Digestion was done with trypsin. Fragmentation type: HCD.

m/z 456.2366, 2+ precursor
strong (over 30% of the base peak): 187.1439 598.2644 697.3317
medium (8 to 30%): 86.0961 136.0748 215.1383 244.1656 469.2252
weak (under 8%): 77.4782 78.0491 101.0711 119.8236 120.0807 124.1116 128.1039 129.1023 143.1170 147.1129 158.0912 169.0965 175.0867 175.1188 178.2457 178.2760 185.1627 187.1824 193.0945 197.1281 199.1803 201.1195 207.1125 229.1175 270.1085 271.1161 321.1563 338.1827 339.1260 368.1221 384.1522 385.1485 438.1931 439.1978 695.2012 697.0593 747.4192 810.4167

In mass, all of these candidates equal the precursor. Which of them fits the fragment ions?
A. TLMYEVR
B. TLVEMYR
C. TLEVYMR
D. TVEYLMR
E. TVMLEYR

B: TLVEMYR. Matched b and y ions per candidate: 4 for A, 7 for B, 5 for C, 3 for D and 4 for E.

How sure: 0.99
Peak identities: a2 (187.1439) | y5 (697.3317) | y4 (598.2644) | b2 (215.1383) | y3 (469.2252) | immonium L/I (86.0961) | immonium Y (136.0748) | y1 (175.1188) | y2-NH3 (321.1563) | internal VE (229.1175) | y6 (810.4167) | y2 (338.1827) | y1-NH3 (158.0912) | b2-H2O (197.1281)